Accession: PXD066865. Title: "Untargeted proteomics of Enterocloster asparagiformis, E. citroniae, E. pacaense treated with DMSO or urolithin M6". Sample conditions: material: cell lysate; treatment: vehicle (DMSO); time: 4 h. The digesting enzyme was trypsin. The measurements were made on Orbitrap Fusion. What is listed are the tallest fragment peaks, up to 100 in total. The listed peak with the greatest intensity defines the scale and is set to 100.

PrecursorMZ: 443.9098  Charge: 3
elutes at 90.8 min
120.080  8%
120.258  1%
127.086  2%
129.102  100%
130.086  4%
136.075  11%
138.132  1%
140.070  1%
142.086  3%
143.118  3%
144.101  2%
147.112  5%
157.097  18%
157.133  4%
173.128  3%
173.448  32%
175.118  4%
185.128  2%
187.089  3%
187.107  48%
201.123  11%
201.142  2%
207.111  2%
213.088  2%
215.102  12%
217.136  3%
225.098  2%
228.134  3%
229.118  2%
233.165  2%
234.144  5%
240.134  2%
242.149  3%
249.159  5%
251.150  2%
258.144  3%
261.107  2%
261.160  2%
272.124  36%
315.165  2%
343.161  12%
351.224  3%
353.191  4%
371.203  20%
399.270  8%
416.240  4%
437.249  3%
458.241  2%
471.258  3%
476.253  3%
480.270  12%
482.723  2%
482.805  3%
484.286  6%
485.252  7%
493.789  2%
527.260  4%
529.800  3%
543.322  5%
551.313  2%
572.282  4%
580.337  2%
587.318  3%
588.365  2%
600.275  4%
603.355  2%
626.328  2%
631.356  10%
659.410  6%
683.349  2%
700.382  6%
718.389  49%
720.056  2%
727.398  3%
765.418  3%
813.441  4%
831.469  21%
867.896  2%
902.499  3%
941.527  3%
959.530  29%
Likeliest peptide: GVDVGAISFIHSK, 99%
Modified residues: none | Elemental formula: C60H96N16O18 | Error: -1.0 ppm | Backbone bonds with an ion: 11 of 12 | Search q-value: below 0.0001
Peak annotations:
y1 147.112
y2 234.144
y3 371.203
y4 484.286
y5 631.356
y6 718.389
y7 831.469
y7^2 416.240
y8 902.499
y9^2 480.270
y10^2 529.800
y11^2 587.318
b2 157.097
b3 272.124
b10 959.530
y1-NH3 130.086
y3-H2O 353.191
y6-H2O 700.382
y9-H2O^2 471.258
a2 129.102
int AI-CO 157.133
int IS-CO 173.128
int AI 185.128
int VD-CO 187.107
int IS 201.123
int VD 215.102
int HS 225.098
int VGA 228.134
int FI-CO 233.165
int GAI 242.149
int IH 251.150
int FI 261.160
int DVGA 343.161
int SFIH 485.252
immonium F 120.080